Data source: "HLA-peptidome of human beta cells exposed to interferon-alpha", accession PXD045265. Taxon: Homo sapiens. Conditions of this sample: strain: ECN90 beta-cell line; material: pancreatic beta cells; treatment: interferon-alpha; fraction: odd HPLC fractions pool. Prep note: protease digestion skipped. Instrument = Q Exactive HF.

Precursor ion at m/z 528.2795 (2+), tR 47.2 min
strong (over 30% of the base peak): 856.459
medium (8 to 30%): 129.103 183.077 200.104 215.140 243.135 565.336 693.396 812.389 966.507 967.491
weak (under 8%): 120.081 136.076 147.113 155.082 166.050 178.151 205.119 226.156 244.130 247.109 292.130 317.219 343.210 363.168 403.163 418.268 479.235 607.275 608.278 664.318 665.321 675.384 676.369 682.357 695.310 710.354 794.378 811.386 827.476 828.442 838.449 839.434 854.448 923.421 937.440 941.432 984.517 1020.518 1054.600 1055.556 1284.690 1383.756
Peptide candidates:
  AQYQFTGIK - 99%
PTMs: none
Calculated monoisotopic mass: 1054.5447 Da
Error: -0.3 ppm
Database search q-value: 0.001
Organism: Homo sapiens
Residues the ladder does not order: G7-I8
Identified fragments: [(856.459, "y_7+"), (200.104, "b_2+"), (967.491, "y_8-NH3+"), (693.396, "y_6+"), (129.103, "y_1-H2O+"), (565.336, "y_5+"), (183.077, "b_2-NH3+"), (966.507, "y_8-H2O+"), (676.369, "y_6-NH3+"), (418.268, "y_4+"), (317.219, "y_3+"), (147.113, "y_1+"), (136.076, "imm. Y"), (1055.556, "precursor+"), (363.168, "b_3+"), (292.130, "internal QY"), (984.517, "y_8+"), (120.081, "imm. F"), (675.384, "y_6-H2O+"), (838.449, "y_7-H2O+"), (839.434, "y_7-NH3+")]